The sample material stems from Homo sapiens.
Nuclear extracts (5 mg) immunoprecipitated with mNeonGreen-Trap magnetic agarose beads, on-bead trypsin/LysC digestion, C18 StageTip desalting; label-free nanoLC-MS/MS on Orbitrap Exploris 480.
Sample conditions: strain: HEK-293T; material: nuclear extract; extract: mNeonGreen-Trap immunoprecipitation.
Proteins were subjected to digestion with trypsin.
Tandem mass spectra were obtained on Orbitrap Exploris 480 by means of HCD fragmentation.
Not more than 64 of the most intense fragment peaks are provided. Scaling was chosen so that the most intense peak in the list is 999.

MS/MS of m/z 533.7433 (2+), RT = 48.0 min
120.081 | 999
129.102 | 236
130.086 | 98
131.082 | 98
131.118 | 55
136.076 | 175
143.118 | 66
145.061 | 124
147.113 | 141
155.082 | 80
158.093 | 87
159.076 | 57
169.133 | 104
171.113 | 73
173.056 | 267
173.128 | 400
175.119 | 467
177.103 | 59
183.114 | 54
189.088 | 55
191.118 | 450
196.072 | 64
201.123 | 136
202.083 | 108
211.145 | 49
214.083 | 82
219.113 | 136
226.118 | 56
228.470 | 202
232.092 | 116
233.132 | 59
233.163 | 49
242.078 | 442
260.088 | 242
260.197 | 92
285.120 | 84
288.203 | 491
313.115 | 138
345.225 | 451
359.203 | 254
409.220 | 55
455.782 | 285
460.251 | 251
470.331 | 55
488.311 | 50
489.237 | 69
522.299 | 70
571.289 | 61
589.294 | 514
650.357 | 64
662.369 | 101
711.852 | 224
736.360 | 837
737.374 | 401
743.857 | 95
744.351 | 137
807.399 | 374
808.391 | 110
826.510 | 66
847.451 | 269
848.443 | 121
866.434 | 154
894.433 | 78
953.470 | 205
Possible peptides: {"DGSAFEDGLR": "99%"}
Modifications: none | Chemical formula: C44H67N13O18 | Calculated mass: 1065.4727 Da | Mass error: -0.6 ppm | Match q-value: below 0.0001 | Source protein: Double-stranded RNA-specific adenosine deaminase (ADAR, P55265) | Residues: 1087-1096 | Taxon: Homo sapiens | Order taken from the database: D1-G2
Peak assignments: [(120.081, "Imm-F"), (736.360, "y(6)"), (589.294, "y(5)"), (288.203, "y(2)"), (175.119, "y(1)"), (345.225, "y(3)"), (191.118, "int AF-CO"), (242.078, "b(3)-H2O"), (807.399, "y(7)"), (173.056, "b(2)"), (460.251, "y(4)"), (260.088, "b(3)"), (313.115, "b(4)-H2O"), (219.113, "int AF"), (145.061, "a(2)"), (232.092, "a(3)"), (131.082, "int SA-CO"), (158.093, "y(1)-NH3"), (894.433, "y(8)"), (171.113, "int GL"), (143.118, "int GL-CO"), (571.289, "y(5)-H2O"), (159.076, "int SA")]
Probable co-eluting peptide: LSESQLSFR [z=2] - b(2) 201.123, y(3) 409.220, y(4) 522.299, y(5) 650.357, y(7) 866.434, y(8) 953.470